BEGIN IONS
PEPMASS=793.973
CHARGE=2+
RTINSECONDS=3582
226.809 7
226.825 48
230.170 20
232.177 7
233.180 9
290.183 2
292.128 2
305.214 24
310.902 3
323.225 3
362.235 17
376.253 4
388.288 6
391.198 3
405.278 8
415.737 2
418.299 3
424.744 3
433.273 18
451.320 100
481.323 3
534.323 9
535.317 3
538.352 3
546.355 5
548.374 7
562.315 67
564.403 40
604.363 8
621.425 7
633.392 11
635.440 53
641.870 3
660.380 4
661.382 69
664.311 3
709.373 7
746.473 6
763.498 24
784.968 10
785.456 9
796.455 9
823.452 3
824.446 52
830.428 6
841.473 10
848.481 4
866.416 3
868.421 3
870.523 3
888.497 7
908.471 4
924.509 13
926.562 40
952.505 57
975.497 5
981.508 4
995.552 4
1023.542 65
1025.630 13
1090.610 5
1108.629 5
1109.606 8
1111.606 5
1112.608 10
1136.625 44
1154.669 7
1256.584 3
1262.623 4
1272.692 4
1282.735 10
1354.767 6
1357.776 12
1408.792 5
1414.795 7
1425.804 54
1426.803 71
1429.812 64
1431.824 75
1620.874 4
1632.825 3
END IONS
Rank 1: (tmtpro)-GAEVYQAIK(tmtpro)
Probability: 99%
Modified residues: a TMTpro tag on the N-terminus and a TMTpro tag on K9
Formula: C60[13C]14H121N13[15N]4O20
Theoretical neutral mass: 1585.9325 Da
Matched intensity: 58%
Bond coverage: 8 of 8
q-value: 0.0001
Taxon: Bdellovibrio bacteriovorus
Order taken from the database: none
Peak assignments: 292.13 [int YQ] | 305.21 [intact tag] | 362.24 [b1] | 391.20 [int VYQ] | 405.28 [a2] | 433.27 [b2] | 451.32 [y1] | 534.32 [a3] | 562.32 [b3] | 564.40 [y2] | 633.39 [a4] | 635.44 [y3] | 661.38 [b4] | 746.47 [y4-17] | 763.50 [y4] | 784.97 [p-18^2+] | 785.46 [p-17^2+] | 796.46 [a5] | 824.45 [b5] | 924.51 [a6] | 926.56 [y5] | 952.51 [b6] | 995.55 [a7] | 1023.54 [b7] | 1025.63 [y6] | 1108.63 [a8] | 1136.63 [b8] | 1154.67 [y7]

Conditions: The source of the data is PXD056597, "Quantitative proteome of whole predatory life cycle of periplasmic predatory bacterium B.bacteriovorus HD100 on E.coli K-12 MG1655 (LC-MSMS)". The biological source of the sample is Bdellovibrio bacteriovorus HD100. The sample: strain: HD100 and K-12 MG1655; material: cell pellet; genotype: wild type; medium: Ca/HEPES buffer. Enzymatic digestion was performed using trypsin. Tandem mass spectra were obtained on Orbitrap Fusion Lumos.